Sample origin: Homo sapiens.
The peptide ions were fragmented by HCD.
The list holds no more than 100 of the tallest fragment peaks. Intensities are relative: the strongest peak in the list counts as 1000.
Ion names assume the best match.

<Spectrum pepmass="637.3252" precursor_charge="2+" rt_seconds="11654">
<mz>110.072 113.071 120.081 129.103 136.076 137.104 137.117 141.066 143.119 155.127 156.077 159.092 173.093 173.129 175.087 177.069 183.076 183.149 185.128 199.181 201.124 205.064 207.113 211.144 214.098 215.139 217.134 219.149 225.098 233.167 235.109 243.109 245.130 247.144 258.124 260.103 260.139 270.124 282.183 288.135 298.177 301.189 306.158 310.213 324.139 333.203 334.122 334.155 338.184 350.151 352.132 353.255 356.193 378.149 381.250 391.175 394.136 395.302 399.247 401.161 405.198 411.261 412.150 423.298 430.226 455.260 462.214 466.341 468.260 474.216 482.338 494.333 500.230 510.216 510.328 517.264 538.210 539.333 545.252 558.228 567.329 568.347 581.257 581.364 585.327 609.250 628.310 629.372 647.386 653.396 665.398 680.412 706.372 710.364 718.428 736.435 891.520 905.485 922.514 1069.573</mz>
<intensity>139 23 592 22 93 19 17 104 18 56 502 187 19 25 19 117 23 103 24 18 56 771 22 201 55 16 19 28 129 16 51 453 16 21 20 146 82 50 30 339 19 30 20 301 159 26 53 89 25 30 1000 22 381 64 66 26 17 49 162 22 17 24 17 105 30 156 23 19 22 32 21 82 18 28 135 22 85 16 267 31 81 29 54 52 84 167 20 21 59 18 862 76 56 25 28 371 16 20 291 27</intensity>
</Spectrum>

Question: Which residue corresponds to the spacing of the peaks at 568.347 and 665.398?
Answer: A gap of 97.051 fits proline (P), residue mass 97.053.

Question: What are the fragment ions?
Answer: y1 156.077; y2 243.109; y3 356.193; y4 455.260; y5 568.347; y6 665.398; y6(2+) 333.203; y7 736.435; y8 922.514; y9 1069.573; b2 205.064; b3 352.132; b4 538.210; b5 609.250; y2-H2O 225.098; y3-H2O 338.184; y6-H2O 647.386; y7-H2O 718.428; b2-CH4SO 141.066; b3-CH4SO 288.135; b3-H2O 334.122; b4-CH4SO 474.216; b5-CH4SO 545.252; a2 177.069; a3 324.139; a4 510.216; a5 581.257; int. LS-CO 173.129; int. PL-CO 183.149; int. LS 201.124; int. PL 211.144; int. WA 258.124; int. APL 282.183; int. FW-CO 306.158; int. PLV 310.213; int. FW 334.155; int. APLV 381.250; int. GFW 391.175; int. PLVL 423.298; int. GFWA 462.214; int. WAPL 468.260; int. PLVLS 510.328; imm H 110.072; imm F 120.081; imm W 159.092

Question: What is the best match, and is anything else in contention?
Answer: M[+15.9949]GFWAPLVLSH
Estimated confidence: near certain, 99%
Lower-ranked matches: none found

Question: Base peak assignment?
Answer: m/z 352.132, ion b3, the first 3 residues (MGF), charge 1+.

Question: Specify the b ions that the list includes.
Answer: b2, b3, b4 and b5.

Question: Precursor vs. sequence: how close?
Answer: The calculated m/z is 637.3235, so the error is +2.6 ppm.